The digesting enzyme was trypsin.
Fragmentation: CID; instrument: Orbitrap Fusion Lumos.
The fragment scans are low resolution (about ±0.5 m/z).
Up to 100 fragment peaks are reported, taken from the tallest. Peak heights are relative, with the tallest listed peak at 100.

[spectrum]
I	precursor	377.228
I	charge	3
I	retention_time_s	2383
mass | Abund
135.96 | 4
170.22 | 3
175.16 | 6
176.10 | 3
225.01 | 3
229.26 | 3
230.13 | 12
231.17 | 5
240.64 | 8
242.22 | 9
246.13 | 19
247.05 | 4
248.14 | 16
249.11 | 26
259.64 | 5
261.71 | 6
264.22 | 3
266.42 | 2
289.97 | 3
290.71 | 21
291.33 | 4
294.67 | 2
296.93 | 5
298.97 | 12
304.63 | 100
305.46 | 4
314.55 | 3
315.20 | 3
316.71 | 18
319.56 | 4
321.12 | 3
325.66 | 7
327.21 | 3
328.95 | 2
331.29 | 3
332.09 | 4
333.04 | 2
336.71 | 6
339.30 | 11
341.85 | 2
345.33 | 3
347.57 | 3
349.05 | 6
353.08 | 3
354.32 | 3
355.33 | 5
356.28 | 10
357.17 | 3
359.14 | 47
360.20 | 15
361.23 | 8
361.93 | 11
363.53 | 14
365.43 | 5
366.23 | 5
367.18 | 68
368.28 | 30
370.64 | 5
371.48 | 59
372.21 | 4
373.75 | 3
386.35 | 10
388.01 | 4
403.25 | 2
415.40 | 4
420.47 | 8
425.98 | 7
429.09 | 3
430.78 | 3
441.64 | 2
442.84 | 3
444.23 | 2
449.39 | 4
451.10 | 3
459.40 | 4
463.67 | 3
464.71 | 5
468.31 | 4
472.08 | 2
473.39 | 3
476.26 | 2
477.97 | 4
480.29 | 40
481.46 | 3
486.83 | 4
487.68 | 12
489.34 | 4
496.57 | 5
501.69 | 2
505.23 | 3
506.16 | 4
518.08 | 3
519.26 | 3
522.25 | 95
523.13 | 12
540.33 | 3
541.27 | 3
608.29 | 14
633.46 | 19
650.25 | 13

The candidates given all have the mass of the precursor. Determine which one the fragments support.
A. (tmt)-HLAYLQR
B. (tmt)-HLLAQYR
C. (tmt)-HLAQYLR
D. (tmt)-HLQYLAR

D, that is, (tmt)-HLQYLAR. Totals of matched b and y ions: 8 for A, 9 for B, 9 for C and 15 for D.

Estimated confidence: very high, 98%
Peak assignments:
m/z 175.16: y_1
m/z 246.13: y_2
m/z 359.14: y_3
m/z 522.25: y_4
m/z 650.25: y_5
m/z 367.18: b_1
m/z 480.29: b_2
m/z 240.64: b_2++
m/z 608.29: b_3
m/z 304.63: b_3++
m/z 386.35: b_4++
m/z 371.48: precursor-H2O+++
m/z 360.20: y_3 iso1
m/z 481.46: b_2 iso1
m/z 523.13: y_4 iso1